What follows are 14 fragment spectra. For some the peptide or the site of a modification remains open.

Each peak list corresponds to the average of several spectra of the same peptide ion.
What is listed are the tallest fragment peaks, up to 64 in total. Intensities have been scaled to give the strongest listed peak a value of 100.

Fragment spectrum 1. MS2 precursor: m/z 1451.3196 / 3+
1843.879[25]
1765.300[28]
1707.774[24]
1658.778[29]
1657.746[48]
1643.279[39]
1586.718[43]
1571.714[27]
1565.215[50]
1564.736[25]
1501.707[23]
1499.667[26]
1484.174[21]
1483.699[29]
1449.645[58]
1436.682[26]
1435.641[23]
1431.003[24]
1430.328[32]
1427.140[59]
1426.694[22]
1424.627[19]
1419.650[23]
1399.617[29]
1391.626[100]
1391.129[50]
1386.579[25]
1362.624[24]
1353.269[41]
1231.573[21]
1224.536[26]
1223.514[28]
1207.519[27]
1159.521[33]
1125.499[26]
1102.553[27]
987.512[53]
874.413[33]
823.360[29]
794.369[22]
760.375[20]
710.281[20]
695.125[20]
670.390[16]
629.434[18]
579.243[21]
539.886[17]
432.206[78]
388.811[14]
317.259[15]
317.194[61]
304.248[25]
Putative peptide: FFHM[+15.9949]MLDEGVYLAPSAFEAGFMSVAHSMEDIN[+0.9840]NTIDAAR, medium, 75% / FFHM[+15.9949]MLDEGVYLAPSAFEAGFMSVAHSMEDINN[+0.9840]TIDAAR, very low, 10%
Taxon: Escherichia coli
Assignments, assuming the first:
1391.626,y26++
432.206,b3
317.194,y3
1427.140,y27++
1565.215,y29++
1353.269,y37+++
1643.279,y31++
1159.521,b10-CH4SO
1483.699,y28++
823.360,b6
1658.778,y15
1223.514,b10
1765.300,y33++
1224.536,b10 13C
1499.667,b12
1386.579,b11
1707.774,y32++
794.369,y14++
579.243,b4
710.281,b5
760.375,y7

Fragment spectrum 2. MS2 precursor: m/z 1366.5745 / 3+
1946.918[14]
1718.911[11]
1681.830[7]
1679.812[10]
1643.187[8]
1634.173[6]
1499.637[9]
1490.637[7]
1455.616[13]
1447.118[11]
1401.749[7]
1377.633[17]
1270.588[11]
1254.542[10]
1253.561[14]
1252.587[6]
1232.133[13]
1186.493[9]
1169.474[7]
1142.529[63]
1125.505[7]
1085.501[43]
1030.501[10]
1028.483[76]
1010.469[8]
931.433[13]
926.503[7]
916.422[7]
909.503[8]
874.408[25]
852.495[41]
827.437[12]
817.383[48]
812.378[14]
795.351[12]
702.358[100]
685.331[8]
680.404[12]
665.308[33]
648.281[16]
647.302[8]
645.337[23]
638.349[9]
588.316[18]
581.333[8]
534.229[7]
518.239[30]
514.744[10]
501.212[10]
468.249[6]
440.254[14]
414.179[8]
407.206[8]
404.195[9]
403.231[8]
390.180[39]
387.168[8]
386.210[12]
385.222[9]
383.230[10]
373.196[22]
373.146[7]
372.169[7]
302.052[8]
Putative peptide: FQQFFGDDSPFC[+57.0215]QEGSPFQSSPFC[+57.0215]QGGPGGN[+0.9840]GGGQQQK, fairly high, 90%
Chemical formula: C177H245N49O61S2; Monoisotopic mass: 4096.7017 Da
Assignments:
702.358,y7
1028.483,y11
1142.529,y13
817.383,y8
1085.501,y12
874.408,y9
645.337,y6
588.316,y5
1253.561,y14-NH3
931.433,y10
386.210,y3-NH3
1270.588,y14
514.744,y11++
385.222,y3-H2O
404.195,b3
403.231,y3
387.168,b3-NH3
685.331,y7-NH3
1125.505,y13-NH3

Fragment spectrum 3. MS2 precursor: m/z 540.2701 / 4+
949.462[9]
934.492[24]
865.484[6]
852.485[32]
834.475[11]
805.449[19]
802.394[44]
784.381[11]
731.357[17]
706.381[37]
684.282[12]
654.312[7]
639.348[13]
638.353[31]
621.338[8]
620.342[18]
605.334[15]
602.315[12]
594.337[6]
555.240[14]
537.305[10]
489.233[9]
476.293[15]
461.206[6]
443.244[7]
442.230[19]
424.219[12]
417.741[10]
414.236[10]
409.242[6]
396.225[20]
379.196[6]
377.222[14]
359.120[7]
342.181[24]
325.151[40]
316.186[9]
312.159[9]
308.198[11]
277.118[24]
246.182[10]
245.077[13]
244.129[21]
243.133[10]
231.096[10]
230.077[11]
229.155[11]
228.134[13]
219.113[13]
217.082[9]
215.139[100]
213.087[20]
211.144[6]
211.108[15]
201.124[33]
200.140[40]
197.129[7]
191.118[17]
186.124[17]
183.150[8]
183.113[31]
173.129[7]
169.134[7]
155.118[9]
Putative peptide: EVNVPDIGGDEVEVTEVMVK, fairly high, 90%
Chemical formula: C92H152N22O35S; Monoisotopic mass: 2157.0511 Da; Taxon: Escherichia coli
Assignments:
325.151,b3-H2O
706.381,y6
201.124,a2
934.492,y8
442.230,b4
805.449,y7
605.334,y5
476.293,y4
211.108,b2-H2O
555.240,int PDIGGD
377.222,y3
228.134,int IGG
424.219,b4-H2O
229.155,y2-NH3
230.077,int GGD
414.236,a4
246.182,y2
312.159,int VPD
359.120,int GGDE
654.312,b6
461.206,int TEVM

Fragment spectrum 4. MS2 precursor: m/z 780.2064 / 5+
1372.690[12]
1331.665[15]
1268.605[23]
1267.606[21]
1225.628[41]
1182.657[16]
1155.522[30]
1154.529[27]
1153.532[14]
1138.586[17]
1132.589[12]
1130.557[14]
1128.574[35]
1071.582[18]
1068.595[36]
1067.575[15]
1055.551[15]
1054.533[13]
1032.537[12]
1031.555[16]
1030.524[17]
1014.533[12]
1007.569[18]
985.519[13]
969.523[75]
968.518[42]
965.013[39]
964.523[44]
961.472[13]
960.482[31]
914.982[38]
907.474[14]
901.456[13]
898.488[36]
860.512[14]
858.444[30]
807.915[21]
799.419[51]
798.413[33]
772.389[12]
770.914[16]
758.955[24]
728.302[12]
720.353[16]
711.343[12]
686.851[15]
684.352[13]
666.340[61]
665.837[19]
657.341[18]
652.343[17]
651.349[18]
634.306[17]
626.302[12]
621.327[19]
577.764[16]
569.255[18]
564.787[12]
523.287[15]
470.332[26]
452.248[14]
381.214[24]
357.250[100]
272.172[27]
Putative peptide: FETERPSLPAIALN[+0.9840]TDNVVLTAIANDRLHDEVYAK, low, 55% / FETERPSLPAIALNTDN[+0.9840]VVLTAIANDRLHDEVYAK, very low, 35%
Taxon: Escherichia coli
Assignments, assuming the first:
799.419,y14-NH3++
964.523,y17++
1225.628,b23-NH3++
965.013,y17++ 13C
914.982,y16++
1128.574,b10
960.482,b8
858.444,y15++
381.214,y3
807.915,y14++
621.327,b11++
770.914,b14++
985.519,b18++
961.472,b8 13C
772.389,y13++
564.787,b10++

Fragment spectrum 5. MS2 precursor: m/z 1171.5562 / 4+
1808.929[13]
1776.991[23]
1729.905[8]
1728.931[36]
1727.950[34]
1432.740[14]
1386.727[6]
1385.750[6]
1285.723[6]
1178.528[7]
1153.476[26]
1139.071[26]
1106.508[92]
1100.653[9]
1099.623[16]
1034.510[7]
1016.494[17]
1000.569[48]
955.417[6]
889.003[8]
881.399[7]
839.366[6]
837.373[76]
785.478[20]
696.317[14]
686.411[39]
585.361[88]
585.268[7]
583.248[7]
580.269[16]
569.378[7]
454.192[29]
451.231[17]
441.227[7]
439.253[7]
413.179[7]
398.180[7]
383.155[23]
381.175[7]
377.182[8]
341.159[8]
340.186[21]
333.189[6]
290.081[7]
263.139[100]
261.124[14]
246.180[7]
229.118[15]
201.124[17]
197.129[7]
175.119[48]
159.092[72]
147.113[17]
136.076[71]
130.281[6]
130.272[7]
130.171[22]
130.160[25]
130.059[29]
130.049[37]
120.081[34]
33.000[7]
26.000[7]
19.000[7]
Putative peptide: EVVNTTYNLWDYGYGAFWPEPGWGAPYYTN[+0.9840]AVSQVTPELVK, low, 50% / EVVNTTYN[+0.9840]LWDYGYGAFWPEPGWGAPYYTNAVSQVTPELVK, very low, 20% / EVVN[+0.9840]TTYNLWDYGYGAFWPEPGWGAPYYTNAVSQVTPELVK, very low, 15%
Taxon: Escherichia coli
Assignments, assuming the first:
585.361,y5
159.092,imm W
136.076,imm Y
1000.569,y9
686.411,y6
120.081,imm F
340.186,int PEL
785.478,y7
1016.494,b9-H2O
201.124,a2
147.113,y1
1099.623,y10
229.118,b2
341.159,int PGW
441.227,int TPEL
1034.510,b9
413.179,int WPE
381.175,int PEPG
246.180,y2
439.253,int PELV
398.180,int PGWG
1386.727,y13

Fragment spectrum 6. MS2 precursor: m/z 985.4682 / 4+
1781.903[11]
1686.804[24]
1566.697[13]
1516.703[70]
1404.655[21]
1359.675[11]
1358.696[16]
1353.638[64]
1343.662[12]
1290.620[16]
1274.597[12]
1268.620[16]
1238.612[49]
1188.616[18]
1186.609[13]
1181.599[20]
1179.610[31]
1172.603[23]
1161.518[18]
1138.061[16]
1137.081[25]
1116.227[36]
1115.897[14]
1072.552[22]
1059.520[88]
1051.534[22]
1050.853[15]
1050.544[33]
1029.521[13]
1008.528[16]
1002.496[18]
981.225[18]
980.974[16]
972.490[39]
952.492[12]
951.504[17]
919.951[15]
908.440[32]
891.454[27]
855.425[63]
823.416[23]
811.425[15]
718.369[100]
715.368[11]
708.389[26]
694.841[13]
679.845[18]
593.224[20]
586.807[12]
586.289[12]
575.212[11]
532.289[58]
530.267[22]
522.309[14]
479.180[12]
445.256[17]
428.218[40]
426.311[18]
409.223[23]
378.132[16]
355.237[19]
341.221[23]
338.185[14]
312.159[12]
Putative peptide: FDDTNPVKEDIEYVESIKN[+0.9840]DVEWLGFHWSGNVR, fairly high, 90% / FDDTN[+0.9840]PVKEDIEYVESIKNDVEWLGFHWSGNVR, very low, 5%
Chemical formula: C178H256N44O58; Monoisotopic mass: 3937.8435 Da; Taxon: Escherichia coli
Assignments, assuming the first:
718.369,y6
1059.520,y9
855.425,y7
532.289,y5
428.218,y7++
1116.227,y28+++
1172.603,y10
530.267,y9++
593.224,b5
1161.518,b10
679.845,y11++
981.225,p-NH3++++
1002.496,y8
445.256,y4
1358.696,y11
378.132,b3
1268.620,y21++
980.974,p-H2O++++
1050.853,y26+++
919.951,y31++++
1029.521,y17++
1566.697,b13
1274.597,b11
586.807,y10++
479.180,b4
575.212,b5-H2O

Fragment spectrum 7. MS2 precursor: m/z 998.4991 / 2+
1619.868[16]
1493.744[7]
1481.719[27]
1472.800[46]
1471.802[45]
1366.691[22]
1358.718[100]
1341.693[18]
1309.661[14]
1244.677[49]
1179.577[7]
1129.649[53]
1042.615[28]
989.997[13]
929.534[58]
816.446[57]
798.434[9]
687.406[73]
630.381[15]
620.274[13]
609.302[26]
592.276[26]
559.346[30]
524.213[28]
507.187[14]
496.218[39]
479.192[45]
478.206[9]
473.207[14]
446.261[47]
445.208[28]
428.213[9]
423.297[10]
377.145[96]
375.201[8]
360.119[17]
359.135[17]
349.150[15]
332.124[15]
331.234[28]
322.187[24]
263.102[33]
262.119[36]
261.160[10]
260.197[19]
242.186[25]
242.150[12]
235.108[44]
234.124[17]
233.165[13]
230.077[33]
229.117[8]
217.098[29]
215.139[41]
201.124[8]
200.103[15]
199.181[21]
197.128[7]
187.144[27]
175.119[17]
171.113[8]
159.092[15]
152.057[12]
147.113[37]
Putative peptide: FN[+0.9840]NFIN[+0.9840]DSLLEGAIDALK, medium, 75% / FNN[+0.9840]FIN[+0.9840]DSLLEGAIDALK, very low, 25%
Taxon: Escherichia coli
Assignments, assuming the first:
377.145,b3
687.406,y7
929.534,y9
816.446,y8
1129.649,y11
1244.677,y12
446.261,y4
1472.800,y14
235.108,a2
496.218,a4
147.113,y1
262.119,int NF
263.102,b2
230.077,int N[+0.9840]N
559.346,y5
331.234,y3
524.213,b4
1042.615,y10
242.186,y2-H2O
260.197,y2
1341.693,y13-H2O
359.135,b3-H2O
234.124,int NF-CO
360.119,b3-NH3
1619.868,y15
349.150,a3
630.381,y6
507.187,b4-NH3
620.274,b5-NH3
989.997,p-NH3++
233.165,int FI-CO
242.150,int GAI
261.160,int FI
798.434,y8-H2O
201.124,int SL
375.201,int NFI
229.117,int IN[+0.9840]

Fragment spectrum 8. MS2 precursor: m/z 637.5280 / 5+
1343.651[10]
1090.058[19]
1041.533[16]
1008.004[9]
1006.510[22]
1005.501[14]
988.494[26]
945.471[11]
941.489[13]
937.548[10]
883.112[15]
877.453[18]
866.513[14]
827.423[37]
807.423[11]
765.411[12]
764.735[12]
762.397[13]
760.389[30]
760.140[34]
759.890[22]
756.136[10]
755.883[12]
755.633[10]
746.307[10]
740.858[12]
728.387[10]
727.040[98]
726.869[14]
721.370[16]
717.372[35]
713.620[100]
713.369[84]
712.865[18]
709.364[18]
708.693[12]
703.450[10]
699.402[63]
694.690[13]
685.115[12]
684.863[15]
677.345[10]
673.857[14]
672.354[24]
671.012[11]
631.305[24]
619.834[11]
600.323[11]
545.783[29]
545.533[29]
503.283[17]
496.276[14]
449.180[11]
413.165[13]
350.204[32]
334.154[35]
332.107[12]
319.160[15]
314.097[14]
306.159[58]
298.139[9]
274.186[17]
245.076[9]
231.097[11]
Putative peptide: FWDESVKIPAEEVTVRFEQGHPVALN[+0.9840]GK, fairly high, 90%
Chemical formula: C145H219N37O44; Monoisotopic mass: 3182.6037 Da; Taxon: Escherichia coli
Assignments:
727.040,y20+++
699.402,y7
306.159,a2
334.154,b2
350.204,y7++
1090.058,y20++
503.283,y5
1041.533,y19++
319.160,y3
314.097,int DES-H2O
1005.501,b8
496.276,int PVALN[+0.9840]
941.489,y17++
694.690,y19+++
332.107,int DES
764.735,y21+++
671.012,y18+++
449.180,b3
746.307,b6-H2O
298.139,int PAE

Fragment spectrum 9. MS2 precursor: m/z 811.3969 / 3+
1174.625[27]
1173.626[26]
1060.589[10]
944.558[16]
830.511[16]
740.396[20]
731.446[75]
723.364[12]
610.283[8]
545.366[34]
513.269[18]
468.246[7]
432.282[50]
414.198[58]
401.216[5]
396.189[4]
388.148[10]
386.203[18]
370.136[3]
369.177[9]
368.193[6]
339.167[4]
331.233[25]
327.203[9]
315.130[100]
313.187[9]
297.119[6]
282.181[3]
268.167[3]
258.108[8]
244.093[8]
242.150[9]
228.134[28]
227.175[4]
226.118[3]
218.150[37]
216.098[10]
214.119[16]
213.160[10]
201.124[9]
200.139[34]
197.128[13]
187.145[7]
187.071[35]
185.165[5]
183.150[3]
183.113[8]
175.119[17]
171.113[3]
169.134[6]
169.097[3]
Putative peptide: GEQVVNIGSQDMN[+0.9840]DNVWLTLAK, medium, 65% / GEQVVNIGSQDMNDN[+0.9840]VWLTLAK, very low, 25% / GEQVVN[+0.9840]IGSQDMNDNVWLTLAK, very low, 10%
Taxon: Escherichia coli
Assignments, assuming the first:
315.130,b3
731.446,y6
414.198,b4
432.282,y4
218.150,y2
187.071,b2
545.366,y5
200.139,y2-H2O
228.134,int QV
331.233,y3
740.396,b7
386.203,a4
513.269,b5
214.119,int VN
944.558,y8
830.511,y7
723.364,b7-NH3
388.148,int GSQD
216.098,int SQ
327.203,int QVV
313.187,int VVN
201.124,y2-NH3
244.093,int QD
258.108,int EQ
610.283,b6-NH3
297.119,b3-H2O
401.216,int WLT
396.189,b4-H2O
171.113,int IG

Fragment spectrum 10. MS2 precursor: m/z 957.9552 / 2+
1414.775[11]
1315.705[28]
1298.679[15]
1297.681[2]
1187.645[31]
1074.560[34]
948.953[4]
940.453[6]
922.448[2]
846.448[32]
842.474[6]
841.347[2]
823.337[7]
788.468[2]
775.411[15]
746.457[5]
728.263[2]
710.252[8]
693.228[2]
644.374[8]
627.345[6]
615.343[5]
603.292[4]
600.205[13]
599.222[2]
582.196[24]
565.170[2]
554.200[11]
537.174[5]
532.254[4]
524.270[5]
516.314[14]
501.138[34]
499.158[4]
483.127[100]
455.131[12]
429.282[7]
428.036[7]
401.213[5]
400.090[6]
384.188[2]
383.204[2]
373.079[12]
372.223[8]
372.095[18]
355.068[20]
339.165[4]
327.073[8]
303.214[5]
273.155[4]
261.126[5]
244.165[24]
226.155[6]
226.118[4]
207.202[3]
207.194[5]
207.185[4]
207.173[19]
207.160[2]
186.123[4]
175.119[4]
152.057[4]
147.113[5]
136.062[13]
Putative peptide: EY[+79.9663]QVQLDIAMQSGKPK, high, 99%
Chemical formula: C80H132N21O29PS; Monoisotopic mass: 1913.8958 Da; Taxon: Escherichia coli
Assignments:
483.127,b3-H2O
501.138,b3
1074.560,y10
846.448,y8
1187.645,y11
1315.705,y12
582.196,b4-H2O
244.165,y2
355.068,b2-H2O
372.095,int Y[+79.9663]Q
775.411,y7
1298.679,y12-NH3
516.314,y5
600.205,b4
373.079,b2
1414.775,y13
644.374,y6
710.252,b5-H2O
429.282,y4
823.337,b6-H2O
627.345,y6-NH3
226.155,y2-H2O
147.113,y1
401.213,int QSGK
273.155,int SGK
186.123,int GK
948.953,p-H2O++
841.347,b6
728.263,b5
599.222,int Y[+79.9663]QVQ
1297.681,y12-H2O

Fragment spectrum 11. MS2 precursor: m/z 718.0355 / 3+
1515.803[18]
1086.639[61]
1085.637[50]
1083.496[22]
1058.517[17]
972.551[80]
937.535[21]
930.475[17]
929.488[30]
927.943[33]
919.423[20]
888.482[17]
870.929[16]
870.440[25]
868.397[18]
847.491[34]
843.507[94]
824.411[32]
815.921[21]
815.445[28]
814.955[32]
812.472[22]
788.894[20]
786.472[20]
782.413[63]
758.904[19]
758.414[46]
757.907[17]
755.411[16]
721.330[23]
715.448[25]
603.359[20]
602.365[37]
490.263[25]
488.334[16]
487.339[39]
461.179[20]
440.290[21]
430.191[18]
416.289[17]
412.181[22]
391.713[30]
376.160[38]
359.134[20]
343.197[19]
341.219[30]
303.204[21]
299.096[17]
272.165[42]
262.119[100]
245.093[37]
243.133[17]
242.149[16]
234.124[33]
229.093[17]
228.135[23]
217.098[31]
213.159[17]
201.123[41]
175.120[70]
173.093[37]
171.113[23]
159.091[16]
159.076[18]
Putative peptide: FNN[+0.9840]FIN[+0.9840]DSLLEGAIDALKR, high, 98%
Chemical formula: C96H150N24O32; Monoisotopic mass: 2151.0848 Da; Taxon: Escherichia coli
Assignments:
262.119,b2
843.507,y8
972.551,y9
175.120,y1
1086.639,y10 13C
1085.637,y10
758.414,y14++
487.339,y4
245.093,b2-NH3
602.365,y5
234.124,a2
814.955,y15++
815.445,y15++ 13C
715.448,y6
359.134,b3-H2O
603.359,y5 13C
758.904,y14++ 13C
1515.803,y14
888.482,y16++
488.334,y4 13C
242.149,int GAI

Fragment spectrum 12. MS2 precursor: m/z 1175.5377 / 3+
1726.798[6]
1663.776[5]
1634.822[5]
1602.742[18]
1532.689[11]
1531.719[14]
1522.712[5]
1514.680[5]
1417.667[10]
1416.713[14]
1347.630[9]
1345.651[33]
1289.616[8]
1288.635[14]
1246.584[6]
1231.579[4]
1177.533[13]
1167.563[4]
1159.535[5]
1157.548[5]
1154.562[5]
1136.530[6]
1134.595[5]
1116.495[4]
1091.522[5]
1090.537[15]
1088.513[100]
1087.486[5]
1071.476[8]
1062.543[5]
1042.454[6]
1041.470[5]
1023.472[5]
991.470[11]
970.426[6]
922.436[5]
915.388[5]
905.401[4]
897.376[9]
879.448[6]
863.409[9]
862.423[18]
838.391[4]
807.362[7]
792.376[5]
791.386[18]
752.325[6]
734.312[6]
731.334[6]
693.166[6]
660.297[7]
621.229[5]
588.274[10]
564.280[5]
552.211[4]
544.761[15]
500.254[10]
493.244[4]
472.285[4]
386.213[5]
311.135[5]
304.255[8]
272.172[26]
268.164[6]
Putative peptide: FMSDASIYAFLSM[+15.9949]EQ[+0.9840]AIADAGLSPEAYQNNPR, high, 99%
Chemical formula: C154H230N38O53S2; Monoisotopic mass: 3523.5912 Da; Taxon: Escherichia coli
Assignments:
1088.513,y9
1345.651,y12
272.172,y2
862.423,y7
1602.742,y15
791.386,y6
544.761,y9++
1531.719,y14
1416.713,y13
1288.635,y11
991.470,y8
588.274,y10++
500.254,y4
897.376,b8-H2O
1071.476,y9-NH3
734.312,b7-H2O
752.325,b7
1246.584,b11
1514.680,y14-NH3
1157.548,y10-H2O
386.213,y3
915.388,b8
1522.712,y28++
1087.486,y20-H2O++
621.229,b6-H2O
552.211,b5

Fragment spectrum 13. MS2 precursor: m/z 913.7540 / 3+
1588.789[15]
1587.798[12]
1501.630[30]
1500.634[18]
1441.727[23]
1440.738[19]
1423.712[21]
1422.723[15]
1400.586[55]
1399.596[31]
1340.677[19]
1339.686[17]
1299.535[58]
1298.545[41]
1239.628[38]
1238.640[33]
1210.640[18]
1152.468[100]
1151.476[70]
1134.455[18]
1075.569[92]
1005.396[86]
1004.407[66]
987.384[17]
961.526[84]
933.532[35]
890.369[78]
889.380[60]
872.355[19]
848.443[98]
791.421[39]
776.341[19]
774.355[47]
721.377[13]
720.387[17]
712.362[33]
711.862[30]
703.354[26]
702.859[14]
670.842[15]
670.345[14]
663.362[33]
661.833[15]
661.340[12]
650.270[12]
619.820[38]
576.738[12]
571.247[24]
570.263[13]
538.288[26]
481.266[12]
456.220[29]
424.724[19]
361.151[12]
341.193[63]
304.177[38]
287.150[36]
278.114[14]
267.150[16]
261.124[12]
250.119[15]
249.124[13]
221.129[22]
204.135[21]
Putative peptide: FRPYVGAGINYTTFFDN[+0.9840]GFN[+0.9840]DHGK, high, 99%
Chemical formula: C127H171N31O38; Monoisotopic mass: 2738.2401 Da; Taxon: Escherichia coli
Assignments:
1152.468,y10
848.443,b8
1075.569,b10
1005.396,y9
961.526,b9
890.369,y8
341.193,y3
1299.535,y11
1400.586,y12
791.421,b7
304.177,b2
619.820,b11++
1239.628,b11 13C
287.150,b2-NH3
933.532,a9
663.362,b5
1238.640,b11
712.362,b13-NH3++
711.862,b13-H2O++
1501.630,y13
456.220,y4
538.288,b10++
703.354,b6-NH3
571.247,y5
1441.727,b13 13C
221.129,int TF-CO
1423.712,b13-NH3
204.135,y2
1440.738,b13
1340.677,b12 13C
424.724,b8++
872.355,y8-H2O
1134.455,y10-H2O
1210.640,a11
987.384,y9-H2O
1339.686,b12
720.387,b6
670.842,b12++ 13C
1588.789,b14 13C
661.833,b12-NH3++
250.119,int NY-CO
1422.723,b13-H2O
670.345,b12++
278.114,int NY
249.124,int TF
261.124,int PY
650.270,y11++
481.266,b9++
576.738,y10++
661.340,b12-H2O++
1587.798,b14

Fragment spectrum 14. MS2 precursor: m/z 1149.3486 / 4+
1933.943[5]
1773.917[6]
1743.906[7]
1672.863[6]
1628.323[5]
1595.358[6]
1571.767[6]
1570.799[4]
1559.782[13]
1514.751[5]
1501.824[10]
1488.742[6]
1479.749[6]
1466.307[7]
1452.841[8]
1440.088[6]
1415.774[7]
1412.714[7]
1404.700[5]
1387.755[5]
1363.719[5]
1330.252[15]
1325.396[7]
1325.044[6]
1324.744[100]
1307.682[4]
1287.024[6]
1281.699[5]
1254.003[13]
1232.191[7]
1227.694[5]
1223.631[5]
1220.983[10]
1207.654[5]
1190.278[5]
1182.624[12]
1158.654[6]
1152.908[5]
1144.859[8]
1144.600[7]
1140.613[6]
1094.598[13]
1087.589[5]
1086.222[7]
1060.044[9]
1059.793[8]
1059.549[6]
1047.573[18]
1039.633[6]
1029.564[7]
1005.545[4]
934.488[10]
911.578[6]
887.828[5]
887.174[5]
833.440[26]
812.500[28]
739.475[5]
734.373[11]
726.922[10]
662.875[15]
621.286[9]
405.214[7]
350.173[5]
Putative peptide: FKETDLVTIGN[+0.9840]DAWATGN[+0.9840]PVFKGSSLMFLKPGMQVPVSQLIR, high, 99%
Chemical formula: C209H329N51O61S2; Monoisotopic mass: 4593.3651 Da; Taxon: Escherichia coli
Assignments:
1324.744,y12
812.500,y7
833.440,b7
1047.573,b9
662.875,y12++
1330.252,y24++
1094.598,y20++
734.373,b6
1220.983,y34+++
726.922,y13++
934.488,b8
621.286,b5
1144.859,p-H2O++++
1452.841,y13
1325.396,y37+++
405.214,b3
1029.564,b9-H2O
1232.191,y22++
1571.767,b29++
911.578,y8
1039.633,y9
1595.358,y29++
1158.654,y21++
1227.694,y11
1363.719,y38+++
1387.755,y25++
1087.589,y30+++
887.174,y24+++
1281.699,y23++

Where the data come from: The sample material stems from Escherichia coli. The fragments were produced by HCD.